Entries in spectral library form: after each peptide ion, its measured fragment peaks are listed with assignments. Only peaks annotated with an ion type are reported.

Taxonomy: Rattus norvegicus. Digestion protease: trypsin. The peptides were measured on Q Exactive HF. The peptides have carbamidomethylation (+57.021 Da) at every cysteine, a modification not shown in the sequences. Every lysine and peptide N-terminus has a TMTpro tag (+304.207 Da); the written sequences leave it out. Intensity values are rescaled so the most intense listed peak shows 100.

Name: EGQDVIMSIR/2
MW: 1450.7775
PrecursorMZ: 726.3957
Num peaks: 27
158.0922 2 y1-NH3+
175.1188 14 y1+
271.1763 2 y2-NH3+
288.2028 2 y2+
301.1145 1 internal GQD
305.2142 4 whole tag
358.2082 2 y3-NH3+
375.2349 2 y3+
406.2621 2 a1+
434.2567 6 b1+
489.2486 2 y4-NH3+
491.2767 1 b2+
506.2753 3 y4+
619.3597 2 y5+
717.3909 3 precursor-H2O++
718.4277 30 y6+
734.3638 20 b4+
805.4365 1 a5+
816.4286 2 y7-NH3+
833.4315 15 b5+
946.5156 9 b6+
961.5146 1 y8+
1018.5344 17 y9+
1077.5562 3 b7+
1146.5760 6 b8-H2O+
1164.5880 2 b8+
1451.7839 100 precursor+
Confidence: secure

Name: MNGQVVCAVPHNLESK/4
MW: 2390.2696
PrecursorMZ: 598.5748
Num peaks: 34
110.0711 19 Imm-H
172.0715 11 internal NG
204.0799 7 internal CA-CO
207.1238 7 internal PH-CO
232.0749 11 internal CA
235.1188 28 internal PH
260.1062 6 internal VC
305.2142 13 whole tag
331.1432 20 internal VCA
349.1618 10 internal PHN
436.2545 34 b1+
451.3196 28 y1+
462.2457 6 internal PHNL
538.3517 28 y2+
550.2974 24 b2+
591.2885 7 internal PHNLE
607.3186 34 b3+
667.3946 25 y3+
707.3824 15 a4+
718.3503 10 b4-NH3+
735.3774 100 b4+
780.4785 19 y4+
806.4525 6 a5+
817.4155 6 b5-NH3+
834.4456 33 b5+
894.5211 36 y5+
933.5132 6 b6+
1031.5800 31 y6+
1111.6084 8 y7-NH3+
1128.6327 97 y7+
1210.6792 6 y8-NH3+
1227.6979 8 y8+
1458.7690 18 y10+
1557.8372 9 y11+
Confidence: secure

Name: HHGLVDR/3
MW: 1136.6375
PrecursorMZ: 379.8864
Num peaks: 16
110.0711 100 Imm-H
112.0865 3 Imm-R-NH3
158.0924 6 y1-NH3+
175.1187 29 y1+
195.0877 6 internal HG
273.1193 7 y2-NH3+
290.1455 5 y2+
305.2144 9 whole tag
318.6806 11 b3++
372.1883 3 y3-NH3+
389.2135 6 y3+
414.2781 29 a1+
442.2733 35 b1+
502.2982 14 y4+
559.3192 60 y5+
696.3790 36 y6+
Confidence: secure

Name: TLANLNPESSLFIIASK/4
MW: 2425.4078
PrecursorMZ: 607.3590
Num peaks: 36
120.0806 28 Imm-F
157.1333 4 internal LA-CO
185.1283 4 internal LA
186.0871 4 internal AN
199.1075 5 internal PE-CO
227.1024 17 internal PE
228.1340 5 internal NL
296.1239 7 internal PES-H2O
305.2140 6 whole tag
314.1345 13 internal PES
401.1662 4 internal PESS
406.2617 11 b1+
451.3195 32 y1+
501.3333 3 b2-H2O+
514.2500 5 internal PESSL
519.3453 29 b2+
538.3514 78 y2+
590.3813 46 b3+
609.3885 74 y3+
661.3190 17 internal PESSLF
676.4302 6 a4+
704.4250 100 b4+
722.4727 32 y4+
789.5147 5 a5+
817.5084 45 b5+
835.5557 9 y5+
903.5568 4 a6+
914.5245 11 b6-NH3+
931.5490 96 b6+
982.6252 6 y6+
1028.6007 4 b7+
1140.6198 12 b8-NH3+
1157.6447 6 b8+
1227.6541 4 b9-NH3+
1313.6930 5 b10-H2O+
1427.7729 4 b11-NH3+
Confidence: secure

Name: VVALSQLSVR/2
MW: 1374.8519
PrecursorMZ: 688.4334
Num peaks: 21
158.0923 2 y1-NH3+
175.1189 13 y1+
305.2144 8 whole tag
344.1929 2 y3-NH3+
361.2191 1 y3+
376.2879 5 a1+
404.2828 12 b1+
503.3515 6 b2+
574.3888 11 b3+
679.4315 2 precursor-H2O++
756.4938 1 b5-H2O+
774.5057 5 b5+
802.4781 3 y7+
873.5159 10 y8+
884.5521 2 b6-H2O+
902.5630 5 b6+
972.5837 19 y9+
1015.6464 2 b7+
1084.6680 2 b8-H2O+
1102.6803 2 b8+
1375.8593 100 precursor+
Confidence: secure